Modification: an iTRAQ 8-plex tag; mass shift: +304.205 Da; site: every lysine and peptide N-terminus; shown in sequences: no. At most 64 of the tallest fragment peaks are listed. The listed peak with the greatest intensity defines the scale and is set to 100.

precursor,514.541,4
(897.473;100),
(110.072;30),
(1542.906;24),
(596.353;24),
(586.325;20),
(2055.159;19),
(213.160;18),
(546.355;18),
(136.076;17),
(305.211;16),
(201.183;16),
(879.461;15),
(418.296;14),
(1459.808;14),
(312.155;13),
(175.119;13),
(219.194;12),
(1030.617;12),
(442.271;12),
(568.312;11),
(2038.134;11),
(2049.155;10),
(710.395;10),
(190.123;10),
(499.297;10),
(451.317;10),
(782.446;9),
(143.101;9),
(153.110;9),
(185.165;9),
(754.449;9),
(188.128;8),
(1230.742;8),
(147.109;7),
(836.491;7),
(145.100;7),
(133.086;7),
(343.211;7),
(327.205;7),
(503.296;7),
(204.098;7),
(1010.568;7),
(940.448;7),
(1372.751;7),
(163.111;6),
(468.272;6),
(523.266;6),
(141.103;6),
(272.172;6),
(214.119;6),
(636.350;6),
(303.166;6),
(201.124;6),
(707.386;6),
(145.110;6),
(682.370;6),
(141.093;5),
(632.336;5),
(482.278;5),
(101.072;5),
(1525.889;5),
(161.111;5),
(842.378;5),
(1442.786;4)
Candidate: LQHKDDNPNLPR
Certainty: 99%
Formula: C75[13C]14H147N27[15N]2O26
Calculated monoisotopic mass: 2054.1482 Da
Share of listed intensity explained: 29%
Backbone bonds with an ion: 10 of 11
Source protein: Albumin (ALB, P02768)
Organism: Homo sapiens
Neutral mass: 2054.135 Da
Order not fixed by the main ion series: N9-L10
Peak identities:
imm. H 110.07
y(5) 596.35
precursor 2055.16
b(2) 546.36
cleaved tag 305.21
b(1) 418.30
b(7) 1459.81
y(1) 175.12
y(6) 710.40
y(4) 499.30
b(5) 1230.74
y(8) 940.45
y(9) 1372.75
y(2) 272.17
y(4)-NH3 482.28
imm. Q 101.07
b(7)-NH3 1442.79

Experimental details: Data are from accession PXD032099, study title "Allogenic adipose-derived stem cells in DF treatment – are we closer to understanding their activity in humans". In terms of species, the sample is from Homo sapiens. Cleavage enzyme: trypsin. Instrument = Q Exactive. The peak lists were processed by MaxQuant, which moves fragments of known charge to their 1+ m/z.